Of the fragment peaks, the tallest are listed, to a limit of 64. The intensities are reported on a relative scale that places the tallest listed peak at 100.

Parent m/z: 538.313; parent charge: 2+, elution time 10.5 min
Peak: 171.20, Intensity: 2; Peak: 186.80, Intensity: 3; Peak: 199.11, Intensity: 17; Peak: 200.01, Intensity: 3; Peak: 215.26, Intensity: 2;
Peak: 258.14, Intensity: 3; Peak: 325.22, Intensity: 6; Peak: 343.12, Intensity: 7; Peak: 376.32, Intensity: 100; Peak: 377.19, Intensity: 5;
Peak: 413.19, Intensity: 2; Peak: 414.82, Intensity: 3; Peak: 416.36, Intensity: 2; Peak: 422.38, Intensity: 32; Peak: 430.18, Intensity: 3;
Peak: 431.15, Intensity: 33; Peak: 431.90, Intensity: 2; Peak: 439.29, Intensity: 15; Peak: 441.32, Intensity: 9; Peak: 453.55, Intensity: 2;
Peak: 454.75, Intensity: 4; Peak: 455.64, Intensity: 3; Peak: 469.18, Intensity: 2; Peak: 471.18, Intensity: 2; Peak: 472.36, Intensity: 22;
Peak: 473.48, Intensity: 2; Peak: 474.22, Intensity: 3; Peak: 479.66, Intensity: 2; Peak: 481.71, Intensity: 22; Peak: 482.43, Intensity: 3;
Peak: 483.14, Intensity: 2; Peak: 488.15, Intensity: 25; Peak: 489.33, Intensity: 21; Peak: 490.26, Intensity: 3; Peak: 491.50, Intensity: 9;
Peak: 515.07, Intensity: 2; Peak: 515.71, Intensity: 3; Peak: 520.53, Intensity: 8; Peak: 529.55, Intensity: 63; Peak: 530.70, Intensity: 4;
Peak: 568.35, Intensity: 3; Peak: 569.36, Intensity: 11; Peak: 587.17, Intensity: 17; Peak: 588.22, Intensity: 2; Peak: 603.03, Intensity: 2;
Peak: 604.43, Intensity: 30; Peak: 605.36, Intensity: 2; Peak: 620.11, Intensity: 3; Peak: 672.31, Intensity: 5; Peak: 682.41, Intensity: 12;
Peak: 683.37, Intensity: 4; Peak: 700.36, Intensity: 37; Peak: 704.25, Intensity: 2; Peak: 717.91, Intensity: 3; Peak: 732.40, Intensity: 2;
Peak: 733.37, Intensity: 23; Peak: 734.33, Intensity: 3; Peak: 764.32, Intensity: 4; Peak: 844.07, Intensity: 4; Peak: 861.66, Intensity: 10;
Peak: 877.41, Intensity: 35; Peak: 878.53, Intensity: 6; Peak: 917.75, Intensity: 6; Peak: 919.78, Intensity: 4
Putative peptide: ITQEDIK[TMT6plex], probability 98%
Monoisotopic mass: 1074.6124 Da | Share of listed intensity explained: 64% | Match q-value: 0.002 | Neutral mass: 1074.611 Da | Residues the ladder does not order: none
What each peak is: b3-H2O (325.22), b3 (343.12), y1 (376.32), y1 isotope (377.19), y5-H2O^2+ (422.38), y5^2+ (431.15), b4 or y2-NH3 (472.36), y6^2+ (481.71), precursor-H2O^2+ (529.55), b5-H2O (569.36), b5 (587.17), b5 isotope (588.22), y3 (604.43), y3 isotope (605.36), b6-H2O (682.41), b6 (700.36), y4 (733.37), y4 isotope (734.33), y5 (861.66)

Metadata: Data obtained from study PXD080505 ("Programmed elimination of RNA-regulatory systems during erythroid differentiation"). Species listed for the study: Homo sapiens and Mus musculus. Sample conditions: material: sorted blood reticulocytes; method: TMT multiplexed, SPS-MS3 with FAIMS; fraction: BPRP fraction 05. Digestion protease: trypsin. Method used for fragmentation: CID. Low-resolution MS/MS; allow 0.5 m/z on fragment masses.